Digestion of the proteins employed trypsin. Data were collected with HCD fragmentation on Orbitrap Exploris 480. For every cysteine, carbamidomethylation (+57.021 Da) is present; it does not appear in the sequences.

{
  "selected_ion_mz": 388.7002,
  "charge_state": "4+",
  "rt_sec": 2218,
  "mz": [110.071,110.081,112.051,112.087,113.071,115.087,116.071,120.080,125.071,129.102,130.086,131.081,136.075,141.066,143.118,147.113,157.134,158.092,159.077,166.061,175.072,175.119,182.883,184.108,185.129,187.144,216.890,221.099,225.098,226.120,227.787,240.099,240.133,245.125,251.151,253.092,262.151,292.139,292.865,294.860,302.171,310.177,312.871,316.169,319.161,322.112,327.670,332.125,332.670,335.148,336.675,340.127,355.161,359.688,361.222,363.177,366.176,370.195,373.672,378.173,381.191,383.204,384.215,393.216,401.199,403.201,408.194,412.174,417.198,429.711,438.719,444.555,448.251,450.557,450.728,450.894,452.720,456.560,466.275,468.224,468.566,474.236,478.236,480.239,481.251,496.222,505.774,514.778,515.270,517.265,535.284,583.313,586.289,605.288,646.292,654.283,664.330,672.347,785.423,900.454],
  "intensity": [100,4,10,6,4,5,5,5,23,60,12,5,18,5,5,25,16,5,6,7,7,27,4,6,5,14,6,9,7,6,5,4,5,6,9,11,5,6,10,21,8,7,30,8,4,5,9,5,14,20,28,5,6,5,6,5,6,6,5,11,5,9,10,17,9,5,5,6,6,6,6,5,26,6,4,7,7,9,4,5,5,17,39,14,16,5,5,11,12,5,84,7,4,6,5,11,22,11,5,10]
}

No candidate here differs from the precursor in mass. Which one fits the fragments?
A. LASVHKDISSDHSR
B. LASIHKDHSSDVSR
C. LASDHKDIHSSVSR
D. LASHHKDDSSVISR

Choose C, LASDHKDIHSSVSR. Per candidate, the matched b and y ions number 6 for A, 6 for B, 16 for C and 6 for D.

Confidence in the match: very strong, 99%
Fragment ions: {"Imm-H": 110.071, "Imm-R-NH3": 112.087, "a2": 157.134, "y1-NH3": 158.092, "y1": 175.119, "b2": 185.129, "y2-NH3": 245.125, "y2": 262.151, "y6-H2O^2+": 327.670, "y6^2+": 336.675, "SDH internal": 340.127, "y3": 361.222, "DIH internal": 366.176, "y7-H2O^2+": 384.215, "y7^2+": 393.216, "y4": 448.251, "y8^2+": 450.728, "y12^3+": 456.560, "y13^3+": 480.239, "y9-H2O^2+": 505.774, "y9^2+": 514.778, "y5": 535.284, "y10^2+": 583.313, "y6": 672.347, "y7": 785.423, "y8": 900.454}